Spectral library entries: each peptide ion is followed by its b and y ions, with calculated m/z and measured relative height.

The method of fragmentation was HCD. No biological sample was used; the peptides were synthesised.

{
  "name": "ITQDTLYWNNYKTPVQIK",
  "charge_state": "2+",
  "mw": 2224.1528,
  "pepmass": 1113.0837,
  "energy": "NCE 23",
  "data": [[388.255, 3889, "y3"], [584.377, 10000, "y5"], [672.356, 1426, "b6"], [685.424, 6821, "y6"], [835.420, 1509, "b7"], [884.475, 4087, "y14++"], [983.489, 1985, "b16++"], [1006.018, 1296, "y16++"], [1021.499, 1425, "b8"], [1040.031, 4351, "b17++"], [1090.625, 1885, "y9"], [1204.668, 4485, "y10"], [1390.748, 3845, "y11"], [1553.811, 1776, "y12"], [1641.791, 1249, "b13"]]
}

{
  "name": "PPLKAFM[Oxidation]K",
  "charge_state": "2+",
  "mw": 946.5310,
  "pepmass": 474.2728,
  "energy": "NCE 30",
  "data": [[147.113, 2893, "y1"], [195.113, 731, "b2"], [294.148, 847, "y2"], [308.197, 469, "b3"], [377.220, 665, "y6++"], [425.746, 10000, "y7++"], [436.292, 1027, "b4"], [441.217, 883, "y3"], [507.329, 327, "b5"], [512.254, 1844, "y4"], [640.349, 3589, "y5"], [654.397, 724, "b6"], [753.433, 1868, "y6"], [801.433, 921, "b7"], [850.486, 6499, "y7"]]
}

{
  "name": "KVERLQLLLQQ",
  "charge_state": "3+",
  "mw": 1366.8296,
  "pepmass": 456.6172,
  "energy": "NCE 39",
  "data": [[147.076, 10000, "y1"], [257.161, 100, "b4++"], [313.703, 461, "b5++"], [357.213, 134, "b3"], [377.732, 2529, "b6++"], [434.274, 3381, "b7++"], [490.816, 699, "b8++"], [513.314, 803, "b4"], [626.398, 823, "b5"], [754.457, 2111, "b6"], [867.541, 2367, "b7"]]
}

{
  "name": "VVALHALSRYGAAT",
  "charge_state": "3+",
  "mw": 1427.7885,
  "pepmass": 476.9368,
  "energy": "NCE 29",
  "data": [[120.066, 3452, "y1"], [191.103, 683, "y2"], [199.144, 3086, "b2"], [260.666, 189, "b5++"], [270.181, 1096, "b3"], [296.184, 118, "b6++"], [319.161, 57, "y4"], [383.265, 73, "b4"], [474.293, 223, "b9++"], [482.225, 165, "y5"], [520.324, 338, "b5"], [523.773, 10000, "y10++"], [555.825, 161, "b10++"], [580.315, 1240, "y11++"], [584.335, 1223, "b11++"], [591.361, 324, "b6"], [615.833, 7153, "y12++"], [619.854, 2805, "b12++"], [638.326, 323, "y6"], [655.372, 1548, "b13++"], [665.367, 5884, "y13++"], [704.445, 89, "b7"], [725.358, 2266, "y7"], [838.442, 3027, "y8"], [909.479, 4885, "y9"], [1046.538, 1021, "y10"], [1159.622, 83, "y11"]]
}

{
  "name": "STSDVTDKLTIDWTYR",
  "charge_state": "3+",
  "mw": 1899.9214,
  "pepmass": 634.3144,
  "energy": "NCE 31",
  "data": [[175.119, 4204, "y1"], [189.087, 5659, "b2"], [338.182, 985, "y2"], [391.146, 1086, "b4"], [439.230, 3049, "y3"], [524.761, 533, "b10++"], [598.327, 3574, "y9++"], [625.309, 10000, "y4"], [655.841, 897, "y10++"], [706.364, 4121, "y11++"], [740.336, 8306, "y5"], [755.899, 2585, "y12++"], [813.412, 1974, "y13++"], [853.420, 4395, "y6"], [856.928, 7832, "y14++"], [907.452, 1331, "y15++"], [947.468, 1008, "b9"], [954.468, 8140, "y7"], [1048.516, 760, "b10"], [1067.552, 4438, "y8"], [1195.647, 839, "y9"], [1310.674, 836, "y10"], [1411.722, 525, "y11"]]
}

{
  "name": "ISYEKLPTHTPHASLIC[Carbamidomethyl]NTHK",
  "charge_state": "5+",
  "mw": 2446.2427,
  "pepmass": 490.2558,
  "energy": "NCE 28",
  "data": [[147.113, 4739, "y1"], [201.123, 7261, "b2"], [284.172, 1472, "y2"], [330.150, 1638, "y5++"], [385.219, 1312, "y3"], [386.692, 1914, "y6++"], [426.552, 1771, "y11+++"], [443.234, 1888, "y7++"], [486.750, 1759, "y8++"], [499.262, 2296, "y4"], [505.921, 2013, "y13+++"], [521.604, 2878, "b14+++"], [522.269, 4817, "y9++"], [539.604, 1646, "y14+++"], [571.955, 9219, "y15+++"], [590.798, 2489, "y10++"], [609.649, 2296, "y16+++"], [621.324, 3806, "b5"], [639.325, 7139, "y11++"], [650.336, 1615, "b17+++"], [652.348, 4785, "y17+++"], [659.293, 10000, "y5"], [695.362, 3528, "y18+++"], [738.386, 2542, "b13++"], [772.377, 4575, "y6"], [781.902, 3455, "b14++"], [838.444, 2236, "b15++"], [857.428, 3081, "y15++"], [972.493, 2996, "y8"]]
}

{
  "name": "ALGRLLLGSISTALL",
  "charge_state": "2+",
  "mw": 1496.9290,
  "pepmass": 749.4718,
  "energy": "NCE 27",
  "data": [[132.102, 737, "y1"], [185.128, 2803, "b2"], [242.150, 2336, "b3"], [245.186, 6426, "y2"], [316.223, 1097, "y3"], [398.251, 463, "b4"], [417.271, 492, "y4"], [441.282, 944, "b9++"], [497.824, 1934, "b10++"], [504.303, 1180, "y5"], [511.335, 684, "b5"], [541.340, 3064, "b11++"], [591.864, 3616, "b12++"], [617.387, 1605, "y6"], [624.419, 4819, "b6"], [627.382, 6128, "b13++"], [683.924, 2568, "b14++"], [704.419, 556, "y7"], [737.503, 8281, "b7"], [761.440, 1313, "y8"], [794.525, 1989, "b8"], [874.524, 924, "y9"], [881.557, 3279, "b9"], [994.641, 5742, "b10"], [1081.673, 2454, "b11"], [1182.720, 4617, "b12"], [1253.758, 10000, "b13"], [1313.815, 587, "y13"], [1366.842, 341, "b14"]]
}

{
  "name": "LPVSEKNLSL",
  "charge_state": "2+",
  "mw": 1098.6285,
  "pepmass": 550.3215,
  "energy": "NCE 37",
  "data": [[132.102, 4961, "y1"], [211.144, 10000, "b2"], [219.134, 7207, "y2"], [310.213, 1312, "b3"], [332.218, 224, "y3"], [384.716, 1639, "b7++"], [397.245, 614, "b4"], [445.253, 254, "y8++"], [446.261, 528, "y4"], [484.774, 1024, "b9++"], [493.779, 4292, "y9++"], [526.287, 1086, "b5"], [574.356, 4185, "y5"], [703.398, 1238, "y6"], [768.425, 4395, "b7"], [790.430, 9854, "y7"], [881.509, 603, "b8"], [889.499, 3562, "y8"], [968.541, 426, "b9"], [986.552, 1147, "y9"]]
}

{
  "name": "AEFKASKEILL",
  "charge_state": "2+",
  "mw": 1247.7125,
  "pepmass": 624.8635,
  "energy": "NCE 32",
  "data": [[132.102, 2646, "y1"], [201.087, 10000, "b2"], [245.186, 7720, "y2"], [348.155, 1714, "b3"], [446.232, 3171, "b8++"], [451.289, 1554, "y8++"], [476.250, 898, "b4"], [502.774, 9624, "b9++"], [524.824, 4739, "y9++"], [547.287, 2615, "b5"], [559.316, 5229, "b10++"], [589.345, 846, "y10++"], [615.408, 914, "y5"], [634.320, 2178, "b6"], [702.440, 2001, "y6"], [762.414, 2018, "b7"], [773.477, 4739, "y7"], [891.457, 5591, "b8"], [901.572, 2612, "y8"], [1004.541, 8525, "b9"], [1048.640, 1981, "y9"], [1117.625, 1562, "b10"]]
}